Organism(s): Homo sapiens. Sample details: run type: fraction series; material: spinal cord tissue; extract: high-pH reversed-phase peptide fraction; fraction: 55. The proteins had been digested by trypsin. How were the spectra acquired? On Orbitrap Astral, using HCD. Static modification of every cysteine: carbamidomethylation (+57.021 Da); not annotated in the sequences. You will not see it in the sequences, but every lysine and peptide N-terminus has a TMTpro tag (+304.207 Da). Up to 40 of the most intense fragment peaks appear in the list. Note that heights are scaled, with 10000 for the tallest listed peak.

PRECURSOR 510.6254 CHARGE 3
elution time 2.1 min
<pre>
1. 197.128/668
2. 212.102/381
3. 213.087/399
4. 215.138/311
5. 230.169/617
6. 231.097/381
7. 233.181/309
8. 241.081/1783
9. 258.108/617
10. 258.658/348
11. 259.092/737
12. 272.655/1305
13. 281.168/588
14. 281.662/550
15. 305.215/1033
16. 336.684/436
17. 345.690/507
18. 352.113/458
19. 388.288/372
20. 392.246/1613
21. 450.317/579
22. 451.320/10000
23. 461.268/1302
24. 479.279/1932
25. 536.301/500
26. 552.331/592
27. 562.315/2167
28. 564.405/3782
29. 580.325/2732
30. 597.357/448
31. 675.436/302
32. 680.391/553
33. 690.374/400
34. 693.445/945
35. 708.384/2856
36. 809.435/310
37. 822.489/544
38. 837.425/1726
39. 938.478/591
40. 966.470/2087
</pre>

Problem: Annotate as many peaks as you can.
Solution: 451.320 is y_1+; 564.405 is y_2+; 708.384 is b_4+; 580.325 is b_3+; 562.315 is b_3-H2O+; 966.470 is b_6+; 479.279 is b_2+; 241.081 is int(EE-H2O); 837.425 is b_5+; 392.246 is b_1+; 461.268 is b_2-H2O+; 305.215 is cleaved tag; 693.445 is y_3+; 259.092 is int(EE); 258.108 is int(QE); 552.331 is a_3+; 938.478 is a_6+; 680.391 is a_4+; 822.489 is y_4+; 690.374 is b_4-H2O+; 231.097 is int(EE-CO); 809.435 is a_5+; 675.436 is y_3-H2O+

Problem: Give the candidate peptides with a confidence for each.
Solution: SSTQEEIK
Probability: 0.99

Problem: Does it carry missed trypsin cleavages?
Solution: None present.